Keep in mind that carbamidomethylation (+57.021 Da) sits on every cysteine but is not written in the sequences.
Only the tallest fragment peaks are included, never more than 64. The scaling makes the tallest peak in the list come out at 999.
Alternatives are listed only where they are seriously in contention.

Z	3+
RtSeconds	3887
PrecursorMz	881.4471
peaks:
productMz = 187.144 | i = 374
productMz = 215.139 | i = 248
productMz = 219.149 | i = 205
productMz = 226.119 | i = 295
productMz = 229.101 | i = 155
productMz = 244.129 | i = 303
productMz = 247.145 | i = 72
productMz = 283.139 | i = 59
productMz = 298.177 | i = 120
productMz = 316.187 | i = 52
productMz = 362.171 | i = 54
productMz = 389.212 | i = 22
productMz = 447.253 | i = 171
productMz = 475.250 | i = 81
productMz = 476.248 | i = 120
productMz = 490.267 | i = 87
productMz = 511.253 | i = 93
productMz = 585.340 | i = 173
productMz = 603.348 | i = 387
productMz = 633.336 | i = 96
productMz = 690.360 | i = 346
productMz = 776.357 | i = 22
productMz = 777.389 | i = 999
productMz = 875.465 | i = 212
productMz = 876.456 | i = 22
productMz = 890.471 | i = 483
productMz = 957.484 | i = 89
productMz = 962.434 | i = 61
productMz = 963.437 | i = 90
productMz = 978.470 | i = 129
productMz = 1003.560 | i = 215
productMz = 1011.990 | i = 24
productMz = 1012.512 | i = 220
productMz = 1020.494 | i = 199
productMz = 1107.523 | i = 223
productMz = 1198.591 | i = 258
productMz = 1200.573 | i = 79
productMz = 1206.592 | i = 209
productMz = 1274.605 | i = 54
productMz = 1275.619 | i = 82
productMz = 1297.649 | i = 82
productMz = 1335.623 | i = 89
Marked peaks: 389.212 y4; 476.248 y5 +S; 875.465 y9; 1012.512 y10 +H; 1198.591 y12 +GE; 1297.649 y13 +V; 1020.494 y20++; 247.145 b2 +FV; 362.171 b3 +D; 490.267 b4 +K; 603.348 b5 +L; 1011.990 y20-NH3++; 585.340 b5-H2O; 219.149 a2; 283.139 internal PQG; 511.253 internal PQGLD
Best hit: FVDKLPQGLDTMVGEHGTQLSGGQK
Chance of being right: 0.90
Formula: C114H184N32O38S; Calculated monoisotopic mass: 2641.3170 Da; Share of listed intensity explained: 31%; Neutral mass: 2641.319 Da; Stretches of unproven order: F1-V2, P6-M12, G14-E15, G17-L20, G22-K25

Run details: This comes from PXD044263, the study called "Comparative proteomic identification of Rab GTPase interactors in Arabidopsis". This sample is of Arabidopsis thaliana origin. Experimental condition: strain: Col-0; material: roots; treatment: naphthyl acetic acid; dose: 5 µM; time: 3 days after treatment (17 days growth); medium: 0.3x Murashige and Skoog, 1% sucrose, liquid; extract: anti-GFP co-immunoprecipitation of crosslinked microsomes. Enzyme: trypsin. Tandem mass spectra were obtained on Q Exactive.